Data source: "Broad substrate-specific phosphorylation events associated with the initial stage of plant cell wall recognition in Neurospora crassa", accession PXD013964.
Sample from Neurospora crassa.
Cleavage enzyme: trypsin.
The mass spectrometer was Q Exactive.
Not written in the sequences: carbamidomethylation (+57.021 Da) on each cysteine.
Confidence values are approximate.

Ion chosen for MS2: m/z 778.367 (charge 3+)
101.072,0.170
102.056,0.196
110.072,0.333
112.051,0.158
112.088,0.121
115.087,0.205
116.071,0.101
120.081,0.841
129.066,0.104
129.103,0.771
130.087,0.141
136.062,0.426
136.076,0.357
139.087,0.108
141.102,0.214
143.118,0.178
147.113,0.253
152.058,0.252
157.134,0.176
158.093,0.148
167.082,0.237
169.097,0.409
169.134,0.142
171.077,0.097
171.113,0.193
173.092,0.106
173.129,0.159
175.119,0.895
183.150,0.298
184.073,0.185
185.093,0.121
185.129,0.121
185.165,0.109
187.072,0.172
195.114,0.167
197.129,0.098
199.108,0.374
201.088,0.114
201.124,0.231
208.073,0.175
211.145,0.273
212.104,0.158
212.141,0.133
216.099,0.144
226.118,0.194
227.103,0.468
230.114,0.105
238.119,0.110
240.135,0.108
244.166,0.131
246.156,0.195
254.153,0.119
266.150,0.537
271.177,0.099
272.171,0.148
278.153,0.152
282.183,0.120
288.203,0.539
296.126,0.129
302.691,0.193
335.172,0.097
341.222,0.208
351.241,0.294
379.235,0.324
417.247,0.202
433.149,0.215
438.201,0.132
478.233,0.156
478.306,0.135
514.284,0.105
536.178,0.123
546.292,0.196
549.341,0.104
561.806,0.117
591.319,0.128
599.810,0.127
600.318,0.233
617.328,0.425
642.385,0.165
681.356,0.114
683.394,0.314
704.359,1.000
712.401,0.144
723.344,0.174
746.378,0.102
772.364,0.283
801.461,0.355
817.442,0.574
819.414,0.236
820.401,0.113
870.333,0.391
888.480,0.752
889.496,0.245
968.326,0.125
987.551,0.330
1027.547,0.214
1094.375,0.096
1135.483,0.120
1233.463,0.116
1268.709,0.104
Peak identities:
ion	m/z
immonium E	102.056
immonium R-NH3	112.088
a2	115.087
y1-NH3	158.093
y1	175.119
b3-H3PO4	212.104
internal PAP	266.150
y2-NH3	271.177
internal PAI	282.183
y2	288.203
internal PPAI	379.235
y3	417.247
internal PS[+79.9663]PA	433.149
b5-H3PO4	438.201
internal PPAIV	478.306
b5	536.178
y4	546.292
internal PPAIVA	549.341
y5	617.328
y13++	683.394
y6	704.359
parent-H2O+++	772.364
y7	817.442
b9-H3PO4	870.333
y8	888.480
b9	968.326
y9	987.551
b12-H3PO4	1135.483
b12	1233.463
Proposed peptide: AAS[+79.9663]PEPS[+79.9663]PAPPAIVALSAEEIR, confident, 99%
Calculated monoisotopic mass: 2332.0753 Da
Matched intensity: 38%
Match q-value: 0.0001
Protein: S-adenosyl-L-methionine-dependent methyltransferase (NCU04909, Q7S3V8)
Organism: Neurospora crassa
Precursor neutral mass: 2332.079 Da
Residues whose order the peaks leave open: A1-E5, P6-A9, P10-A12